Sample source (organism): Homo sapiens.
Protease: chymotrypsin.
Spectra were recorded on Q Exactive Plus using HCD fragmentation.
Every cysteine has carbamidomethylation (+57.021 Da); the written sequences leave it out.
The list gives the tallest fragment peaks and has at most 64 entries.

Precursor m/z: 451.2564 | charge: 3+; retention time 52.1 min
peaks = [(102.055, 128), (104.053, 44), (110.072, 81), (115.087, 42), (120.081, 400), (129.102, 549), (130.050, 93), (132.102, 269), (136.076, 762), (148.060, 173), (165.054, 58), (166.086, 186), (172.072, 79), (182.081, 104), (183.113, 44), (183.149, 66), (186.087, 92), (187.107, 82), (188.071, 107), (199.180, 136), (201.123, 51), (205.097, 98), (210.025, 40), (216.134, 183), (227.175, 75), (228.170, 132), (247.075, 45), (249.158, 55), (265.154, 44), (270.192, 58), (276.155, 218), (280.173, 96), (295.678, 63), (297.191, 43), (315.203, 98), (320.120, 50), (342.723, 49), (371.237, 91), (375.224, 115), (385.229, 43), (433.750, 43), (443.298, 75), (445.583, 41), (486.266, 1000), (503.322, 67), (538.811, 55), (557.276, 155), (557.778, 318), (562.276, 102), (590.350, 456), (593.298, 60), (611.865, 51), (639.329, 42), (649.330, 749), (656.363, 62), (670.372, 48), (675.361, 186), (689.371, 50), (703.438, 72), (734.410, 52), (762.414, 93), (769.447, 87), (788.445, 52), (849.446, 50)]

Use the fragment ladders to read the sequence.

For the precursor at m/z 451.2564 in charge state 3+, the neutral mass is 1350.747 Da.

From a start of water plus a proton (19.018), the y ions read from the C-terminal end:
y1 148.060: +129.042 = E
y2 276.155: +128.095 = K
y3 375.224: +99.069 = V
y4 503.322: +128.098 = K
y5 590.350: +87.028 = S
y6 703.438: +113.088 = L/I
Last y ion to whole peptide (MH+): 648.32 = an unassigned stretch

b ladder from the N-terminus, baseline proton = 1.007:
b2 270.192: +269.185 = a mass that would fit L/I + R
b3 371.237: +101.045 = T
b4 486.266: +115.029 = D
b5 649.330: +163.064 = Y
b6 762.414: +113.084 = L/I
b7 849.446: +87.032 = S

The steps fix <gap 269.185>TDYLSKVKE, where a mass stands for residues that they leave open. Each L may be isoleucine.

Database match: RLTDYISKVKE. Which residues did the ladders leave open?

Gap 269.185 -> RL (269.185)
Peptide mass: 1350.751 Da (calculated).

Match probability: 99%
Labelled peaks: 148.060 y1, 276.155 y2, 375.224 y3, 503.322 y4, 590.350 y5, 295.678 y5++, 703.438 y6, 433.750 y7++, 270.192 b2, 371.237 b3, 486.266 b4, 649.330 b5, 762.414 b6, 849.446 b7, 538.811 b9++, 130.050 y1-H2O, 445.583 parent-NH3+++, 183.113 int. IS-H2O, 201.123 int. IS, 216.134 int. SK, 228.170 int. KV, 297.191 int. SKV-H2O, 315.203 int. SKV, 443.298 int. SKVK, 102.055 Imm-E, 136.076 Imm-Y